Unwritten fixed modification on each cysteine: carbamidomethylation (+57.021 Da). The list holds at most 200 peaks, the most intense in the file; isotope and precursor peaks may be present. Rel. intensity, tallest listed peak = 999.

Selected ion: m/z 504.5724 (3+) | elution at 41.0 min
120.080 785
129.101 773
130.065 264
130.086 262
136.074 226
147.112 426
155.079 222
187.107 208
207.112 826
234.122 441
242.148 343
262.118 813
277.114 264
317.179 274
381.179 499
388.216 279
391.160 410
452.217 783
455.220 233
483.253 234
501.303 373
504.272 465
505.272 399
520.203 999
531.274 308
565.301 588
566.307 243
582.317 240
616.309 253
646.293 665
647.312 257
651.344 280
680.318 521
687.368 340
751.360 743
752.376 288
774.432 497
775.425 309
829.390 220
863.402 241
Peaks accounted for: 147.11 [y(1) +K], 381.18 [y(3) +M(+15.99)S], 452.22 [y(4) +A], 565.30 [y(5) +L], 680.32 [y(6) +D], 751.36 [y(7) +A], 262.12 [b(2) +NF], 391.16 [b(3) +E], 520.20 [b(4) +E], 129.10 [y(1)-H2O], 130.09 [y(1)-NH3], 317.18 [y(3)-CH4SO], 388.22 [y(4)-CH4SO], 501.30 [y(5)-CH4SO], 687.37 [y(7)-CH4SO], 234.12 [a(2)], 242.15 [int LQ], 120.08 [imm F], 566.31 [y(5) 13C]
Match: NFEELQADLAM(+15.99)SK
Est. probability: 99%
Close rivals: none found
Calculated monoisotopic mass: 1510.6974 Da
Precursor error: -1.3 ppm
Share of listed intensity explained: 59%
Bond coverage: 9 of 12
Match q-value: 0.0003
Source protein: HoloCentric chromosome binding Protein (hcp-1, O76447)
Protein positions: 670-682
Species: Caenorhabditis elegans
Measured neutral mass: 1510.695 Da

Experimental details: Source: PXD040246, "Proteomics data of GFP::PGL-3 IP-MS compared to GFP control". The sample is from Caenorhabditis elegans. Recorded for this sample: material: embryos; treatment: heat stress (26 °C); extract: GFP-Trap immunoprecipitation. Protein digestion was performed with trypsin. Fragmentation was carried out by HCD, with Orbitrap Exploris 480 as the instrument.